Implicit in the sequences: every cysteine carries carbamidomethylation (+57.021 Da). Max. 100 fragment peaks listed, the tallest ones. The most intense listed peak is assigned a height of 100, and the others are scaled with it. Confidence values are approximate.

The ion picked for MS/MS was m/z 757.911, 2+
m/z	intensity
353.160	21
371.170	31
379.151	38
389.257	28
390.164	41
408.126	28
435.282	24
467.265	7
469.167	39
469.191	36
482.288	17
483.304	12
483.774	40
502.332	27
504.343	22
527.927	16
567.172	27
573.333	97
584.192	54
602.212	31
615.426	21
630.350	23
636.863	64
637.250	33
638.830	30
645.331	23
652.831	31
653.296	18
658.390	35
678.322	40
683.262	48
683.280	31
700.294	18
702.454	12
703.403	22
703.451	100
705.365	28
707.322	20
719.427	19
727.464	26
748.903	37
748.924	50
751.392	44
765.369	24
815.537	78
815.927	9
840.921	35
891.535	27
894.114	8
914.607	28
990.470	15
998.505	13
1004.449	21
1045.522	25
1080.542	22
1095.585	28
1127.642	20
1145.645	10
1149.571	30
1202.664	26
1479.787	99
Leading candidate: QNQDDVLSLLTIR (firm)
Modifications: none
Calculated monoisotopic mass: 1513.8100 Da
Protein match: DUF2948 domain-containing protein (BruAb1_0281, Q57F98)
Neutral mass: 1513.807 Da
Stretches of unproven order: Q1-N2, T11-R13
Peak assignments:
m/z 815.537: y7
m/z 636.863: y11++
m/z 584.192: b5-NH3
m/z 683.262: b6-NH3
m/z 469.167: b4-NH3
m/z 748.903: prec-H2O++
m/z 371.170: b3
m/z 389.257: y3
m/z 914.607: y8
m/z 502.332: y4
m/z 353.160: b3-H2O
m/z 615.426: y5
m/z 1127.642: y10-NH3
m/z 700.294: b6
m/z 702.454: y6

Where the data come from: Sample source (organism): Brucella abortus. Sample conditions: material: cell lysate; extract: Strep-tag affinity pull-down of MpcA (MagStrep XT beads). Enzyme: trypsin. The mass spectrometer used for acquisition was timsTOF Pro.